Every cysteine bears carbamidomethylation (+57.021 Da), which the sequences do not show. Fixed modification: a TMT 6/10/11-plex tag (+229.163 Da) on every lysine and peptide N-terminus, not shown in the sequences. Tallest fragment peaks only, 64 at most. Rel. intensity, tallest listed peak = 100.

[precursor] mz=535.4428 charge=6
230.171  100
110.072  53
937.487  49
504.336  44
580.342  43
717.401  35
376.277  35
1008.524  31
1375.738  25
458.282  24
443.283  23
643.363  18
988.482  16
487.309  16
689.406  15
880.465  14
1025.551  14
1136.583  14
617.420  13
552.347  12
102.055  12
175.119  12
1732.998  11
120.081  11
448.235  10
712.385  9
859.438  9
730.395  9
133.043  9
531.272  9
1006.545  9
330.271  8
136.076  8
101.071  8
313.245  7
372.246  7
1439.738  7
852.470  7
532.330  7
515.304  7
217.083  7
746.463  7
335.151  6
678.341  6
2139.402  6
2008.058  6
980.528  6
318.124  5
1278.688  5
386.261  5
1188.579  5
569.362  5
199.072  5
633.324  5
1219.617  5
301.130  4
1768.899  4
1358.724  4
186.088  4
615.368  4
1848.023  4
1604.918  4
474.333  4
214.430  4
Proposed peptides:
1. AAAHHYGAQCDKPNKEFM[Oxidation]LCR, probability 0.99
Mods: oxidation on M18; Formula: C130[13C]12H222N37[15N]3O38S3; Monoisotopic mass: 3206.6144 Da; Precursor mass error: -0.4 ppm; Share of listed intensity explained: 65%; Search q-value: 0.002; Source protein: NADH dehydrogenase [ubiquinone] 1 alpha subcomplex subunit 8 (NDUFA8, P51970); Protein positions: 27-47; Organism: Homo sapiens
Explained peaks:
230.171  100 [whole tag]
110.072  53 [imm. H]
937.487  49 [b(7)]
504.336  44 [?]
580.342  43 [b(4)]
717.401  35 [b(5)]
376.277  35 [?]
1008.524  31 [b(8)]
1375.738  25 [y(9)-CH4SO]
458.282  24 [?]
443.283  23 [b(3)]
643.363  18 [?]
988.482  16 [?]
487.309  16 [?]
689.406  15 [a(5)]
880.465  14 [b(6)]
1025.551  14 [?]
1136.583  14 [b(9)]
617.420  13 [?]
552.347  12 [a(4)]
102.055  12 [imm. E]
175.119  12 [y(1)]
1732.998  11 [y(10)-CH4SO]
120.081  11 [imm. F]
448.235  10 [y(3)]
712.385  9 [?]
859.438  9 [?]
730.395  9 [?]
133.043  9 [imm. C(cam)]
531.272  9 [y(4)-CH4SO]
1006.545  9 [?]
330.271  8 [?]
136.076  8 [imm. Y]
101.071  8 [imm. Q]
313.245  7 [?]
372.246  7 [b(2)]
1439.738  7 [y(9)]
852.470  7 [a(6)]
532.330  7 [?]
515.304  7 [?]
217.083  7 [?]
746.463  7 [?]
335.151  6 [y(2)]
678.341  6 [y(5)-CH4SO]
2139.402  6 [?]
2008.058  6 [y(12)-CH4SO]
980.528  6 [a(8)]
318.124  5 [y(2)-NH3]
1278.688  5 [y(8)-CH4SO]
386.261  5 [?]
1188.579  5 [?]
569.362  5 [int. KPN]
199.072  5 [?]
633.324  5 [int. CDK]
1219.617  5 [?]
301.130  4 [?]
1768.899  4 [b(12)]
1358.724  4 [?]
186.088  4 [?]
615.368  4 [?]
1848.023  4 [y(11)-CH4SO]
1604.918  4 [?]
474.333  4 [?]
214.430  4 [?]

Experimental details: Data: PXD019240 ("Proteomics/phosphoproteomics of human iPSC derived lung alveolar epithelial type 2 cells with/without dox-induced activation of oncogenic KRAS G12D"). Organism(s): Homo sapiens. Experimental condition: strain: iPSC line with NKX2-1 GFP and SFTPC tdTomato reporters; material: iPSC-derived alveolar epithelial type 2 cells; genotype: doxycycline-inducible KRAS G12D in AAVS1; extract: whole proteome; tmt mix: doxycycline vs vehicle. Protein cleavage by trypsin. Instrument = Q Exactive HF-X. Charge deconvolution was applied to those fragments whose charge was readable.